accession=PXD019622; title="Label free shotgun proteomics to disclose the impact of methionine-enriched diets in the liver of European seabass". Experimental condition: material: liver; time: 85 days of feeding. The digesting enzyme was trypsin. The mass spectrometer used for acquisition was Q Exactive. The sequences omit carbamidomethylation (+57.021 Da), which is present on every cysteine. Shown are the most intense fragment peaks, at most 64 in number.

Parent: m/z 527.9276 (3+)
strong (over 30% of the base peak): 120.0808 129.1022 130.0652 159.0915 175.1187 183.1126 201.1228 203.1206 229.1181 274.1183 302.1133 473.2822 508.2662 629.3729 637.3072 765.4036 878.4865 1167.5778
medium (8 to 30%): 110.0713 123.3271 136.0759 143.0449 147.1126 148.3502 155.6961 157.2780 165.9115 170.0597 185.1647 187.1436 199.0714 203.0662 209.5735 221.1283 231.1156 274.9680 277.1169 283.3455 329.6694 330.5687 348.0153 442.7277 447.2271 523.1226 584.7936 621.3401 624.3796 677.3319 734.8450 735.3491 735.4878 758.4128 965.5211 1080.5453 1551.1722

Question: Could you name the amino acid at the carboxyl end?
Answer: R, arginine.

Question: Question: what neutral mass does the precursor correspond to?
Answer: The m/z less the proton mass (1.00728), all multiplied by 3, is 1580.761 Da.

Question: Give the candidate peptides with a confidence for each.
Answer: IDWSDSLKEWFR (prob. 0.99)

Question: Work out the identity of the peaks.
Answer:
Imm-F: 120.0808
Imm-W: 159.0915
y1: 175.1187
a2: 201.1228
SD internal: 203.0662
b2: 229.1181
WS internal: 274.1183
DW internal: 302.1133
y3: 508.2662
y4: 637.3072
y10++: 677.3319
y11++: 734.8450
y5: 765.4036
y6: 878.4865
y7: 965.5211
y8: 1080.5453
y9: 1167.5778

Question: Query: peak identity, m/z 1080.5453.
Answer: The peak at m/z 1080.5453 is y8: the last 8 residues (DSLKEWFR), charge 1+.

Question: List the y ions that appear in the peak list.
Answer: y1, y3, y4, y5, y6, y7, y8, y9, y10 and y11.

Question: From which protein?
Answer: Chloride channel CLIC-like protein 1 (clcc1, A0A8C4IT41), residues 262 to 273.

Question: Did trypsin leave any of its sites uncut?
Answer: 1 (after K8).